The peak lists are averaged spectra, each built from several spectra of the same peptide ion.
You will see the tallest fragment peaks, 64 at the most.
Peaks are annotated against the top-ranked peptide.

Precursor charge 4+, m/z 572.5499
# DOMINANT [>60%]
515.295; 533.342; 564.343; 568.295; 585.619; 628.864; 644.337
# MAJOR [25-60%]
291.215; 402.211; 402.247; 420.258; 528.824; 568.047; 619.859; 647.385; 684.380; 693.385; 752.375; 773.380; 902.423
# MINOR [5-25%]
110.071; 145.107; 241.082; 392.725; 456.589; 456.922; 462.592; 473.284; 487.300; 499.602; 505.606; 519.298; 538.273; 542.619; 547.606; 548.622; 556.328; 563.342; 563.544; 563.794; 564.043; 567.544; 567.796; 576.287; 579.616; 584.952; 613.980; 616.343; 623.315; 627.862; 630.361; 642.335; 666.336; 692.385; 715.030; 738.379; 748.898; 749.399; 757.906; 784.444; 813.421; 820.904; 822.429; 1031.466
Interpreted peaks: y1 +K(itraq4) (291.22), y2 +E (420.26), y3 +L (533.34), y4 +N (647.39), y5 +H (784.44), y5++ (392.73), y6++ +K(itraq4) (528.82), y7++ +A (564.34), y8++ +E (628.86), y9++ +E (693.39), y9+++ (462.59), y10++ +E (757.91), y10+++ (505.61), y11++ +E (822.43), y11+++ (548.62), b2 +(itraq4)-EQ (402.21), b3 +L (515.30), b4 +E (644.34), b5 +E (773.38), b6 +E (902.42), b7 +E (1031.47), b10++ +EAK(itraq4) (752.38), b11++ +H (820.90), b11+++ (547.61), b12+++ +N (585.62), b13+++ +L (623.32), y2-H2O (402.25), y4-NH3 (630.36), y8-H2O++ (619.86), y9-H2O++ (684.38), y10-H2O++ (748.90), y10-NH3++ (749.40), y11-H2O++ (813.42), a3 (487.30), a4 (616.34), prec-H2O++++ (568.05), prec-NH3++++ (568.30), internal EAK(itraq4) (473.28), Imm-H (110.07), whole tag (145.11)
Sequence: (itraq4)-EQLEEEEEAK(itraq4)HNLEK(itraq4) [almost certain]
Modifications: an iTRAQ 4-plex tag on the N-terminus, an iTRAQ 4-plex tag on K10 and an iTRAQ 4-plex tag on K15
Molecular formula: C89[13C]9H159N24[15N]3O35
Monoisotopic mass: 2286.1705 Da
Order taken from the database: E1-Q2

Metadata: Sample organism: Plasmodium falciparum. Note that fragmentation was by HCD.